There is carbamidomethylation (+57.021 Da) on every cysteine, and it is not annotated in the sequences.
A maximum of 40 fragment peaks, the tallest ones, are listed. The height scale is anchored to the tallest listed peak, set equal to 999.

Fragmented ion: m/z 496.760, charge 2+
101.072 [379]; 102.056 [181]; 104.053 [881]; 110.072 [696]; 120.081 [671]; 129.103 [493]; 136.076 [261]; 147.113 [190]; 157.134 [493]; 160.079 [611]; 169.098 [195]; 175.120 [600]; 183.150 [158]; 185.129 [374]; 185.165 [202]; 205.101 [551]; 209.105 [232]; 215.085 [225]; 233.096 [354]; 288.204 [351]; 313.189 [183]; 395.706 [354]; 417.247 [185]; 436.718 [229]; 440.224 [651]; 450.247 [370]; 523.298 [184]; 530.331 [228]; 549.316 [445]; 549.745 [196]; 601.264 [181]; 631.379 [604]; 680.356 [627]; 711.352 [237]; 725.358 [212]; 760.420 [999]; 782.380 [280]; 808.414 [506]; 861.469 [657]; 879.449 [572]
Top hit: MTETLELR (very high, 99%)
PTMs: none
Molecular formula: C41H73N11O15S
Matched intensity: 36%
Cleavages seen: 7 of 7
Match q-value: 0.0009
Neutral mass: 991.505 Da
Residues whose order the peaks leave open: none
Peak labels: 175.120 (y1), 288.204 (y2), 417.247 (y3), 530.331 (y4), 631.379 (y5), 760.420 (y6), 861.469 (y7), 233.096 (b2), 215.085 (b2-18), 205.101 (a2), 102.056 (imm E), 104.053 (imm M)
Probably co-isolated: IAQMVFQR, charge 2, m/z 496.77; its peaks: 185.129 (b2), 313.189 (b3), 450.247 (y3), 549.316 (y4), 680.356 (y5), 808.414 (y6), 879.449 (y7)

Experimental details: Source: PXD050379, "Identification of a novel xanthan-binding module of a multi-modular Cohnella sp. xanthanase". Sampled organism(s): Cohnella sp. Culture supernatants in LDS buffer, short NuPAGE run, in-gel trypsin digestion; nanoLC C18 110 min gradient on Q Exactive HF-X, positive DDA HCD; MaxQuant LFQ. The sample: strain: 56 VKM B-36720; genome: JAZDQE000000000; material: culture supernatant (secretome); extract: in-gel tryptic digest. The digest was prepared with trypsin. The fragments were produced by HCD.